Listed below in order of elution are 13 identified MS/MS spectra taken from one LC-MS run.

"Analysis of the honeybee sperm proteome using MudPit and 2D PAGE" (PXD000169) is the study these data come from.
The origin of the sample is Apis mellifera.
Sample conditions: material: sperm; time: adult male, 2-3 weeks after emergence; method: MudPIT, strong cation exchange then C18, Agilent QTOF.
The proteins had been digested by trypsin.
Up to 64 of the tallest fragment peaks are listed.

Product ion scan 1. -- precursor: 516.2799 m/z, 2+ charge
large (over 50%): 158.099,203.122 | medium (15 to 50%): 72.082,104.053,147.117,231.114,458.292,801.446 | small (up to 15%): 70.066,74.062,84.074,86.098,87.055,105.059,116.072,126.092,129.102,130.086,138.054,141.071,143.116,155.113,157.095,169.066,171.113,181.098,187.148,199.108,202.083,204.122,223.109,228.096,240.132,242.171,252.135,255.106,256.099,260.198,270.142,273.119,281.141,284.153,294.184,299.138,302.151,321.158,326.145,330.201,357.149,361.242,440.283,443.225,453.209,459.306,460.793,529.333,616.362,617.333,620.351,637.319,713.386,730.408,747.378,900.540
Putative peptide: MVANSAPTLK
Reliability: near certain, 99%
Elemental formula: C44H78N12O14S | Observed mass: 1030.545 Da | Order taken from the database: none
Fragment ions: 70.066 (P immonium), 72.082 (V immonium), 74.062 (T immonium), 86.098 (L/I immonium), 87.055 (N immonium), 104.053 (M immonium), 105.059 (M immonium 13C), 129.102 (y1-H2O), 130.086 (y1-NH3), 143.116 (internal VA-CO), 147.117 (y1), 171.113 (internal VA), 181.098 (internal PT-H2O), 199.108 (internal PT), 202.083 (internal NS), 203.122 (a2), 204.122 (a2 13C), 231.114 (b2), 252.135 (internal APT-H2O), 255.106 (internal ANS-H2O), 260.198 (y2), 270.142 (internal APT), 273.119 (internal ANS), 284.153 (b3-H2O), 302.151 (b3), 361.242 (y3), 440.283 (y4-H2O), 458.292 (y4), 529.333 (y5), 616.362 (y6), 713.386 (y7-NH3), 730.408 (y7), 801.446 (y8), 900.540 (y9)

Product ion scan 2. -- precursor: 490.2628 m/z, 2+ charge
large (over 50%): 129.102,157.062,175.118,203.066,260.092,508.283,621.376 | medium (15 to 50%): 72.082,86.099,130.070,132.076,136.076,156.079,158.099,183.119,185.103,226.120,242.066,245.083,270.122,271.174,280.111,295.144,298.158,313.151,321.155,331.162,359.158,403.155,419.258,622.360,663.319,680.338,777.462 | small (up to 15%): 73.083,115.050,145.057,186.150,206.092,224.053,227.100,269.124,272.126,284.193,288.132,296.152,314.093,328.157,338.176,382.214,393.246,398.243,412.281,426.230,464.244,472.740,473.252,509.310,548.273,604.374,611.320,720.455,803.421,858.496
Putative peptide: SDGVLGLYR
Reliability: near certain, 99%
Elemental formula: C43H70N12O14 | Observed mass: 978.511 Da | Order taken from the database: S1-D2, G6-L7
Fragment ions: 72.082 (V immonium), 86.099 (L/I immonium), 136.076 (Y immonium), 175.118 (y1), 203.066 (b2), 260.092 (b3), 272.126 (internal DGV), 284.193 (internal LGL), 321.155 (y2-NH3), 331.162 (a4), 338.176 (y2), 359.158 (b4), 508.283 (y4), 621.376 (y5), 720.455 (y6), 777.462 (y7)

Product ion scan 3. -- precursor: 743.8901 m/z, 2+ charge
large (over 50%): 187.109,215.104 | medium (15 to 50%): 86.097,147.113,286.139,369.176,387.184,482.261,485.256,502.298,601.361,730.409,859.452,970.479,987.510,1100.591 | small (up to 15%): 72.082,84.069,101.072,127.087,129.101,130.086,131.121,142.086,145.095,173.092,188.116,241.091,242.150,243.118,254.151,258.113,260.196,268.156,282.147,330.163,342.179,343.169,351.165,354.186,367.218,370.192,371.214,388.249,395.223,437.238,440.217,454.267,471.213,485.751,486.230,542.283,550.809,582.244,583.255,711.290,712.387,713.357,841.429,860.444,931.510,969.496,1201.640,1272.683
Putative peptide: DVATLQEEVNQIK
Reliability: near certain, 99%
Elemental formula: C63H107N17O24 | Observed mass: 1485.766 Da | Order taken from the database: D1-V2
Fragment ions: 72.082 (V immonium), 86.097 (L/I immonium), 101.072 (Q immonium), 129.101 (y1-H2O), 130.086 (y1-NH3), 145.095 (internal AT-CO), 147.113 (y1), 173.092 (internal AT), 187.109 (a2), 188.116 (a2 13C), 215.104 (b2), 242.150 (internal LQ), 258.113 (internal QE), 260.196 (y2), 286.139 (b3), 342.179 (internal VNQ), 369.176 (b4-H2O), 387.184 (b4), 388.249 (y3), 471.213 (internal EVNQ), 482.261 (b5-H2O), 485.751 (y8-NH3^2), 502.298 (y4), 542.283 (y9-NH3^2), 550.809 (y9^2), 601.361 (y5), 712.387 (y6-H2O), 730.409 (y6), 841.429 (y7-H2O), 859.452 (y7), 860.444 (y7 13C), 969.496 (y8-H2O), 970.479 (y8-NH3), 987.510 (y8), 1100.591 (y9), 1201.640 (y10), 1272.683 (y11)

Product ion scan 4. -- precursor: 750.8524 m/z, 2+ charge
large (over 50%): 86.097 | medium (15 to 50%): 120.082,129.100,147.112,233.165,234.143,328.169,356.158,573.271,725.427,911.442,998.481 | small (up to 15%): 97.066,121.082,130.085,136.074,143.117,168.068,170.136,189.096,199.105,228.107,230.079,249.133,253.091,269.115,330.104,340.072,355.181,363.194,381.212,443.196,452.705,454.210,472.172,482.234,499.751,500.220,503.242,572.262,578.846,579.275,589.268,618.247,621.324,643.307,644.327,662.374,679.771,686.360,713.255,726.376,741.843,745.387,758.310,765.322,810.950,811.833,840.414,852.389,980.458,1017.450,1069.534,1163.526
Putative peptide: (pyro)-QMLFSADKSEFSK
Reliability: near certain, 99%
Elemental formula: C67H101N15O22S | Observed mass: 1499.690 Da | Order taken from the database: Q1-L3, S9-E10
Fragment ions: 86.097 (L/I immonium), 120.082 (F immonium), 129.100 (y1-H2O), 130.085 (y1-NH3), 147.112 (y1), 234.143 (y2), 328.169 (a3), 356.158 (b3), 363.194 (y6^2), 381.212 (y3), 452.705 (b8^2), 499.751 (y9^2), 503.242 (b4), 572.262 (b5-H2O), 573.271 (y10^2), 579.275 (y5-H2O), 621.324 (y11-NH3^2), 643.307 (b6-H2O), 741.843 (prec-H2O^2), 758.310 (b7-H2O), 840.414 (y7), 911.442 (y8), 980.458 (y9-H2O), 998.481 (y9)

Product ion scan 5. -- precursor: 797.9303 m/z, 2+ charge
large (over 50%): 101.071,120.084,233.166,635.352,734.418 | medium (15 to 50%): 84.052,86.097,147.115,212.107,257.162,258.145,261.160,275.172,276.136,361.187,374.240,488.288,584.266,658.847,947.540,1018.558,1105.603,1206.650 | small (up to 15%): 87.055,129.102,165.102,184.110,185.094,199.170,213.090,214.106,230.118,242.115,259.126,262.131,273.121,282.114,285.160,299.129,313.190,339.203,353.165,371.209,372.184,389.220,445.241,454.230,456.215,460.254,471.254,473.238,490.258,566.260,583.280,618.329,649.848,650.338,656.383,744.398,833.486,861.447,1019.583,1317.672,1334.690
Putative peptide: LFQTSANVVFNVQK
Reliability: near certain, 99%
Elemental formula: C73H115N19O21 | Observed mass: 1593.846 Da | Order taken from the database: L1-F2
Fragment ions: 86.097 (L/I immonium), 87.055 (N immonium), 101.071 (Q immonium), 120.084 (F immonium), 129.102 (y1-H2O), 147.115 (y1), 212.107 (internal QT-H2O), 230.118 (internal QT), 233.166 (a2), 257.162 (y2-H2O), 258.145 (y2-NH3), 261.160 (b2), 273.121 (internal SAN), 275.172 (y2), 276.136 (internal FQ), 285.160 (internal ANV), 313.190 (internal NVV), 361.187 (internal VFN), 371.209 (b3-H2O), 372.184 (b3-NH3), 374.240 (y3), 389.220 (b3), 460.254 (internal NVVF), 471.254 (y4-NH3), 473.238 (b4-NH3), 488.288 (y4), 490.258 (b4), 618.329 (y5-NH3), 635.352 (y5), 658.847 (y12-H2O^2), 734.418 (y6), 833.486 (y7), 861.447 (b8), 947.540 (y8), 1018.558 (y9), 1105.603 (y10), 1206.650 (y11), 1317.672 (y12-NH3), 1334.690 (y12)

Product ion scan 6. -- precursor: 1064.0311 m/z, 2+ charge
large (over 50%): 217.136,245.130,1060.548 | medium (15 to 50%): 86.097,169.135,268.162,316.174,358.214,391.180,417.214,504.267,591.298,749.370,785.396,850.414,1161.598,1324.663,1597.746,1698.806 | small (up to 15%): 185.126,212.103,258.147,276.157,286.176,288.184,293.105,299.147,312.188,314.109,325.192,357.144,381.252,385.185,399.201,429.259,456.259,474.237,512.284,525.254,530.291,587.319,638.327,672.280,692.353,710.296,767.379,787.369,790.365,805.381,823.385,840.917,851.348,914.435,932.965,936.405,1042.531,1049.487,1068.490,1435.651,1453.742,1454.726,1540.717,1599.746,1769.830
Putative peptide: IMIATGSEYTPLTGTSIDEK
Reliability: near certain, 99%
Elemental formula: C92H151N21O34S | Observed mass: 2126.048 Da | Order taken from the database: I1-M2, P11-L12, E19-K20
Fragment ions: 86.097 (L/I immonium), 185.126 (internal IA), 217.136 (a2), 245.130 (b2), 258.147 (y2-H2O), 268.162 (internal IAT-H2O), 276.157 (y2), 286.176 (internal IAT), 312.188 (internal TPL), 316.174 (internal MIA), 358.214 (b3), 391.180 (y3), 417.214 (internal MIAT), 429.259 (b4), 504.267 (y4), 512.284 (b5-H2O), 530.291 (b5), 587.319 (b6), 591.298 (y5), 692.353 (y6), 749.370 (y7), 785.396 (b8-H2O), 790.365 (y15-H2O^2), 840.917 (y16-H2O^2), 850.414 (y8), 932.965 (y18-H2O^2), 1042.531 (y10-H2O), 1049.487 (b10-H2O), 1060.548 (y10), 1161.598 (y11), 1324.663 (y12), 1435.651 (y13-H2O), 1453.742 (y13), 1454.726 (y13 13C), 1540.717 (y14), 1597.746 (y15), 1698.806 (y16), 1769.830 (y17)

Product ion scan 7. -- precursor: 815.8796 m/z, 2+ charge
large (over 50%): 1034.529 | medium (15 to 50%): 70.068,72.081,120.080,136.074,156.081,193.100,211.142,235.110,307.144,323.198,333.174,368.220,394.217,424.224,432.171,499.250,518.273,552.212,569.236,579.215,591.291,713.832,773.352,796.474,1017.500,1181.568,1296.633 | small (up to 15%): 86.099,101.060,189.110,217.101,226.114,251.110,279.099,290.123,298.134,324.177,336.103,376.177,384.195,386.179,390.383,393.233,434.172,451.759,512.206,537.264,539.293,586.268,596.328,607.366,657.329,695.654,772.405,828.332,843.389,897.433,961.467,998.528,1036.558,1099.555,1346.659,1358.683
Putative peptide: GGGYDFPENSLTAFR
Reliability: very likely, 90%
Elemental formula: C73H103N19O24 | Observed mass: 1629.745 Da | Order taken from the database: G1-Y4, P7-S10, L11-T12, A13-R15
Fragment ions: 70.068 (P immonium), 86.099 (L/I immonium), 120.080 (F immonium), 136.074 (Y immonium), 393.233 (y3), 579.215 (b6-H2O), 591.291 (y10^2), 607.366 (y5), 1017.500 (y9-NH3), 1034.529 (y9), 1181.568 (y10), 1296.633 (y11)

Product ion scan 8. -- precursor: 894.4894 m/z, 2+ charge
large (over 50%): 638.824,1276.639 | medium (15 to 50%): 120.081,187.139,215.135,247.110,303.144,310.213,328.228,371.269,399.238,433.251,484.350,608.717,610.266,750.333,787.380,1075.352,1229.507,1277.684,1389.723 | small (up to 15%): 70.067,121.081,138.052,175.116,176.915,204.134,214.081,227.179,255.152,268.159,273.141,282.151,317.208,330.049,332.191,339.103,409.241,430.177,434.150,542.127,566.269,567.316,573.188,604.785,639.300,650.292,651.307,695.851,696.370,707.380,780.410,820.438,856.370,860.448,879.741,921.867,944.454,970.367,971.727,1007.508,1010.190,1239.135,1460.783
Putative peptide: TLLALPATYHTFNGLR
Reliability: very likely, 90%
Elemental formula: C83H130N22O22 | Observed mass: 1786.964 Da | Order taken from the database: T1-L2, P6-T8, Y9-H10, T11-L15
Fragment ions: 70.067 (P immonium), 120.081 (F immonium), 175.116 (y1), 187.139 (a2), 215.135 (b2), 310.213 (b3-H2O), 328.228 (b3), 638.824 (y11^2), 707.380 (y6), 1007.508 (y8), 1276.639 (y11), 1389.723 (y12), 1460.783 (y13)

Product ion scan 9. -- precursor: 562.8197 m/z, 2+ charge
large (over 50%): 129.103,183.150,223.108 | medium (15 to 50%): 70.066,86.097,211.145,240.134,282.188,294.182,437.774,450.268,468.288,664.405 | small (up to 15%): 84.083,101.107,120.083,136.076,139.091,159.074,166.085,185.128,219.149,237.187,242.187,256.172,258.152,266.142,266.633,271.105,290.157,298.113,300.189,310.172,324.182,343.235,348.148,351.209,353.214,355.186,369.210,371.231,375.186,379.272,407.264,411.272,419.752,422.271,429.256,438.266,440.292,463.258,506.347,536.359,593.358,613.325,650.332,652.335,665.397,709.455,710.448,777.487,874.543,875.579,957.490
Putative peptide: SYPIASVIKF
Reliability: near certain, 99%
Elemental formula: C55H85N11O14 | Observed mass: 1123.625 Da | Order taken from the database: S1-Y2
Fragment ions: 70.066 (P immonium), 84.083 (K-NH3 immonium), 86.097 (L/I immonium), 101.107 (K immonium), 120.083 (F immonium), 136.076 (Y immonium), 166.085 (y1), 223.108 (a2), 294.182 (y2), 300.189 (internal SVI), 348.148 (b3), 369.210 (internal PIAS), 371.231 (internal IASV), 407.264 (y3), 429.256 (y8-NH3^2), 437.774 (y8^2), 468.288 (internal PIASV), 506.347 (y4), 593.358 (y5), 664.405 (y6), 665.397 (y6 13C), 777.487 (y7), 874.543 (y8)

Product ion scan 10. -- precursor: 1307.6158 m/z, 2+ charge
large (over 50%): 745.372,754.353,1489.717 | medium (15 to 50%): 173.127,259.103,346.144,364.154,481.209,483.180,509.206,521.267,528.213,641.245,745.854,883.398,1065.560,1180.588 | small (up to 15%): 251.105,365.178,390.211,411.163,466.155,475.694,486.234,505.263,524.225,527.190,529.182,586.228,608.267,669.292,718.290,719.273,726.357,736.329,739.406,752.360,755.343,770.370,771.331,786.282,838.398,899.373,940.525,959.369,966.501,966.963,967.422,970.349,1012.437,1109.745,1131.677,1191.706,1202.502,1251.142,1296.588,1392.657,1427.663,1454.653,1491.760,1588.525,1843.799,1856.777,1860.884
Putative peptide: (ac)-AYSYNIEEIPPDDVPTVEHDIR
Reliability: near certain, 99%
Elemental formula: C116H172N28O41 | Observed mass: 2613.217 Da | Order taken from the database: Y2-S3, Y4-N5, P11-D12, P15-R22
Fragment ions: 251.105 (internal YS), 259.103 (b2-H2O), 346.144 (b3-H2O), 364.154 (b3), 481.209 (internal VEHD), 509.206 (b4-H2O), 528.213 (internal YSYN), 641.245 (b5), 736.329 (b6-H2O), 745.372 (y13^2), 754.353 (b6), 883.398 (b7), 966.501 (y8), 1012.437 (b8), 1065.560 (y9), 1180.588 (y10), 1251.142 (y21^2), 1392.657 (y12), 1489.717 (y13), 1843.799 (y16-NH3), 1860.884 (y16)

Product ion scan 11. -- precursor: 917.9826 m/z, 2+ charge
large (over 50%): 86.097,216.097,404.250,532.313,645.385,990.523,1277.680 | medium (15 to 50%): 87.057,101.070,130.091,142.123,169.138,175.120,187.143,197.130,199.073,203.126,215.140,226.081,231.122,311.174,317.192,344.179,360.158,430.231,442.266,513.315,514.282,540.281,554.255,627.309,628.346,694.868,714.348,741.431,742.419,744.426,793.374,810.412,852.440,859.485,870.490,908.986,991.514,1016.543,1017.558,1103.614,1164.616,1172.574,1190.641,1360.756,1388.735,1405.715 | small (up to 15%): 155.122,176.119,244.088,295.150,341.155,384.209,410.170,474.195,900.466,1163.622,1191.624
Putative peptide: LTNTQSSLMDVIQSGLK
Reliability: near certain, 99%
Elemental formula: C77H135N21O28S | Observed mass: 1833.951 Da | Order taken from the database: L1-T2, N3-T4, D10-V11, S14-K17
Fragment ions: 86.097 (L/I immonium), 87.057 (N immonium), 101.070 (Q immonium), 187.143 (a2), 197.130 (b2-H2O), 215.140 (b2), 216.097 (internal TN), 311.174 (b3-H2O), 404.250 (y4), 430.231 (b4), 532.313 (y5), 540.281 (b5-H2O), 627.309 (b6-H2O), 645.385 (y6), 694.868 (y13-NH3^2), 714.348 (b7-H2O), 852.440 (y16-H2O^2), 859.485 (y8), 908.986 (prec-H2O^2), 990.523 (y9), 991.514 (y9 13C), 1103.614 (y10), 1172.574 (b11-H2O), 1190.641 (y11), 1277.680 (y12), 1388.735 (y13-NH3), 1405.715 (y13)
Probably co-isolated: VMENPVFFQLDAPAVR (2+), giving 175.120 (y1), 360.158 (b3), 474.195 (b4), 513.315 (y5), 628.346 (y6), 741.431 (y7), 1016.543 (y9), 1163.622 (y10)

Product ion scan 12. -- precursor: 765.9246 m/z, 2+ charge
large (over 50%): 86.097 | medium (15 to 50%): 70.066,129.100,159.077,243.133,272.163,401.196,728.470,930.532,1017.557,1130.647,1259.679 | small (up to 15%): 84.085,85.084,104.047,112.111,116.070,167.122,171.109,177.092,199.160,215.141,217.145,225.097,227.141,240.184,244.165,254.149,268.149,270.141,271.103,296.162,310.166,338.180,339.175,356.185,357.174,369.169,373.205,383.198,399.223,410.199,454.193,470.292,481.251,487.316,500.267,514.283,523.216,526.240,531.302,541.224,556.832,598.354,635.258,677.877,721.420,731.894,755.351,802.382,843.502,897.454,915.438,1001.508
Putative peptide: TGIELSSDLQNLLK
Reliability: near certain, 99%
Elemental formula: C66H115N17O24 | Observed mass: 1529.835 Da | Order taken from the database: T1-G2, L9-Q10, N11-K14
Fragment ions: 86.097 (L/I immonium), 129.100 (y1-H2O), 159.077 (b2), 171.109 (internal GI), 215.141 (internal IE-CO), 243.133 (internal IE), 244.165 (a3), 254.149 (b3-H2O), 272.163 (b3), 357.174 (internal DLQ), 373.205 (a4), 383.198 (b4-H2O), 401.196 (b4), 470.292 (y4-NH3), 487.316 (y4), 500.267 (y9-H2O^2), 514.283 (b5), 556.832 (y10-H2O^2), 598.354 (y5-NH3), 677.877 (y12-H2O^2), 728.470 (y6), 843.502 (y7), 930.532 (y8), 1017.557 (y9), 1130.647 (y10), 1259.679 (y11)

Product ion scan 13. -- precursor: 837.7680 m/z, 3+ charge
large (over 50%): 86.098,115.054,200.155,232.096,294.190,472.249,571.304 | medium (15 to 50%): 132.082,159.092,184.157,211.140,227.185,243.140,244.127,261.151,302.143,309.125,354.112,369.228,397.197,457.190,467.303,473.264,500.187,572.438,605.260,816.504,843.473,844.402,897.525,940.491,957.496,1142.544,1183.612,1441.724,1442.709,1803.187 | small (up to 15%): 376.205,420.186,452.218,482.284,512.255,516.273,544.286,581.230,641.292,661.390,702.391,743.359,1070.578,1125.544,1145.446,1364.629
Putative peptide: DGSEPLPEGLFWLLITGDVPNNK
Reliability: very likely, 90%
Elemental formula: C115H175N27O36 | Observed mass: 2510.282 Da | Order taken from the database: D1-F11, W12-L13, G17-D18, P20-N21, N22-K23
Fragment ions: 86.098 (L/I immonium), 159.092 (W immonium), 232.096 (a3), 243.140 (y2-H2O), 244.127 (y2-NH3), 261.151 (y2), 472.249 (y4), 571.304 (y5), 743.359 (y7), 844.402 (y8), 940.491 (y9-NH3), 957.496 (y9), 1070.578 (y10), 1142.544 (b11), 1441.724 (b13), 1442.709 (b13 13C)